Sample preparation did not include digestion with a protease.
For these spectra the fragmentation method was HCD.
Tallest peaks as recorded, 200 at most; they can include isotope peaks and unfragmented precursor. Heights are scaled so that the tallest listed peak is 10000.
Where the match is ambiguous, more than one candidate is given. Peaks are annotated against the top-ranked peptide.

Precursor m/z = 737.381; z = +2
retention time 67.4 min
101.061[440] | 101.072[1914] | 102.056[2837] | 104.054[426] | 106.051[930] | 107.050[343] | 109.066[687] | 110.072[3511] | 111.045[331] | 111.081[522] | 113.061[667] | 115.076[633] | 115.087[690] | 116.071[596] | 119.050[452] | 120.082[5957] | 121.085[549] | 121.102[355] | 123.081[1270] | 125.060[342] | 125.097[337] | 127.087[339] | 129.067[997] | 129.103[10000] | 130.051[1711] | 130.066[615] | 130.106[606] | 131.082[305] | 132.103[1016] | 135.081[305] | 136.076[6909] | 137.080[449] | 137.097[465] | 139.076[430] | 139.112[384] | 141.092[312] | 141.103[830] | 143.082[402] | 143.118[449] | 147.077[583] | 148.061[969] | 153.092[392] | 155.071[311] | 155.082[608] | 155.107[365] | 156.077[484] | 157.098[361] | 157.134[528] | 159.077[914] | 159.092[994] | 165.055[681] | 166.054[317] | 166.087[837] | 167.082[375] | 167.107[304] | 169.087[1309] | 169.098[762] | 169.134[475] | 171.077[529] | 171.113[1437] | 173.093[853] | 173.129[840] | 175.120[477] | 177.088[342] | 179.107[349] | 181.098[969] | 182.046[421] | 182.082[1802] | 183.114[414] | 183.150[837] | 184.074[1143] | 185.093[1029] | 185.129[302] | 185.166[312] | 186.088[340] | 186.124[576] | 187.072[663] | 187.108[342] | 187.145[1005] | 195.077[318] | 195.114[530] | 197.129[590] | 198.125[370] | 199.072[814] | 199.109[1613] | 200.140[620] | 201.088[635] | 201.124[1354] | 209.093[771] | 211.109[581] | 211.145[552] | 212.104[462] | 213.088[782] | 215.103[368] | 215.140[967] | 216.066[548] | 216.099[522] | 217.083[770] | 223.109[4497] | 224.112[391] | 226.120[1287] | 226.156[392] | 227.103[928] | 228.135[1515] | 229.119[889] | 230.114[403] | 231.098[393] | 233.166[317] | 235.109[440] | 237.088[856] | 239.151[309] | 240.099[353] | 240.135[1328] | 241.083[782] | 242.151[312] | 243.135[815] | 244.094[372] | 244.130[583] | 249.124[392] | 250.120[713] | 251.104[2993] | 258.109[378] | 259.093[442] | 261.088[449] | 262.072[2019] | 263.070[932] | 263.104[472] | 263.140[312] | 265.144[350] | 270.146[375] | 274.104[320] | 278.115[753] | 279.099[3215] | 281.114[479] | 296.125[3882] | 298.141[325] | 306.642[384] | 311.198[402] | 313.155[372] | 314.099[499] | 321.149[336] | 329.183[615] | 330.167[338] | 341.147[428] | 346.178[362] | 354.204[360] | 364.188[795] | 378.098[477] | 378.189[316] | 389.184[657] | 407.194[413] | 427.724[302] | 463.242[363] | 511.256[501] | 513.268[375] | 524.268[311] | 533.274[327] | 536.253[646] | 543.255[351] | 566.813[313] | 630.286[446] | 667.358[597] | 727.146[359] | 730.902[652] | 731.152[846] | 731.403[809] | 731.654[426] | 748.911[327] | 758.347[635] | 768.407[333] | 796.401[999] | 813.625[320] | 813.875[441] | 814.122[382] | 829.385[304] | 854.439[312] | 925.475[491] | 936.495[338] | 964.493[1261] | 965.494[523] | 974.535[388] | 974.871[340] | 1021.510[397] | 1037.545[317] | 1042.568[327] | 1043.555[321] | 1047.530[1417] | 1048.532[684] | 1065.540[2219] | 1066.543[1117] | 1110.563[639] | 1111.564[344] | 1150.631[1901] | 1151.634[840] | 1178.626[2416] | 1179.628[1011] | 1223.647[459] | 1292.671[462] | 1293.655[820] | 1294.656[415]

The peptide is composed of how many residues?
Number of residues: 12.

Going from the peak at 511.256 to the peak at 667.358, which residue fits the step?
Between the peaks lies a gap of 156.102, matching arginine (R), for which the residue mass is 156.101.

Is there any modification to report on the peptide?
Modifications to report: none.

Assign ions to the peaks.
y1 +Y at 182.082, y2 +N at 296.125, y9 at 1110.563, y10 +L at 1223.647, b2 +SY at 251.104, b3 +L at 364.188, b4 +F at 511.256, b5 +R at 667.358, b6 +E at 796.401, b8 +PA at 964.493, b9 +T at 1065.540, b9 2+ at 533.274, b10 +I at 1178.626, b11 +N at 1292.671, y2-H2O at 278.115, y2-NH3 at 279.099, b3-H2O at 346.178, b9-H2O at 1047.530, b9-H2O 2+ at 524.268, a2 at 223.109, a6 at 768.407, a8 at 936.495, a9 at 1037.545, a10 at 1150.631, int PAT at 270.146, int EPA at 298.141, int TIN at 329.183, imm(E) at 102.056, imm(F) at 120.082, imm(Y) at 136.076, imm(F) 13C at 121.085, imm(Y) 13C at 137.080, a2 13C at 224.112, b8 13C at 965.494, b9-H2O 13C at 1048.532, b9 13C at 1066.543, y9 13C at 1111.564, a10 13C at 1151.634, b10 13C at 1179.628

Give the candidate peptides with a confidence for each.
SYLFREPATINY - high, 99%

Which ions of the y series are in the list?
y1, y2, y9 and y10.

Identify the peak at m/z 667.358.
Identity of m/z 667.358: b5 - the first 5 residues (SYLFR), charge 1+.